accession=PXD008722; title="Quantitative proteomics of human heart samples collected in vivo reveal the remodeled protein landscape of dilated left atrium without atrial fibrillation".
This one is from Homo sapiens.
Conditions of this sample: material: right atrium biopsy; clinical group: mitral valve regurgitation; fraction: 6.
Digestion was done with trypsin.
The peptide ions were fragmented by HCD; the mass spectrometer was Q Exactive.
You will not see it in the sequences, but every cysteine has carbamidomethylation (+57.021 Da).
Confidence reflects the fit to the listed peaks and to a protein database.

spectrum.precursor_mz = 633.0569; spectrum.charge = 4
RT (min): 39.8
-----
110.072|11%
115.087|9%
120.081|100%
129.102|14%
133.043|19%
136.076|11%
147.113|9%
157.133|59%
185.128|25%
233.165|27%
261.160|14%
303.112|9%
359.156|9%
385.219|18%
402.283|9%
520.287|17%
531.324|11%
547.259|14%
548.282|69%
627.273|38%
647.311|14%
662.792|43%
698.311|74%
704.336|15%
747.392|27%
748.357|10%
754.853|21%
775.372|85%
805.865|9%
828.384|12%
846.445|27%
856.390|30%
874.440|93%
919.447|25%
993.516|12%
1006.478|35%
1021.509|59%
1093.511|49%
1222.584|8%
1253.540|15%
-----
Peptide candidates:
* VRFEDGAVFLAACSSGDTDEVRK (prob. 0.99)
Formula: C107H169N31O38S
Error: +0.8 ppm
Backbone bonds with an ion: 15 of 22
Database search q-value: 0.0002
Protein match: Protein phosphatase 1 regulatory subunit 12B (PPP1R12B, O60237)
Position in protein: 54-76
Neutral mass: 2528.198 Da
Peak annotations: 120.081 [b2-NH3(2+)] | 129.102 [y1-H2O] | 133.043 [C(cam) immonium] | 147.113 [y1] | 157.133 [int. LA-CO] | 185.128 [int. LA] | 233.165 [int. FL-CO] | 261.160 [int. FL] | 303.112 [int. AAC] | 385.219 [int. EVR] | 402.283 [y3] | 531.324 [y4] | 547.259 [y10(2+)] | 627.273 [y11(2+)] | 647.311 [b5] | 662.792 [y12(2+)] | 698.311 [y13(2+)] | 704.336 [b6] | 747.392 [y6] | 754.853 [y14(2+)] | 775.372 [b7] | 828.384 [y15(2+)] | 846.445 [a8] | 874.440 [b8] | 919.447 [y8] | 993.516 [a9] | 1006.478 [y9] | 1021.509 [b9] | 1093.511 [y10] | 1253.540 [y11]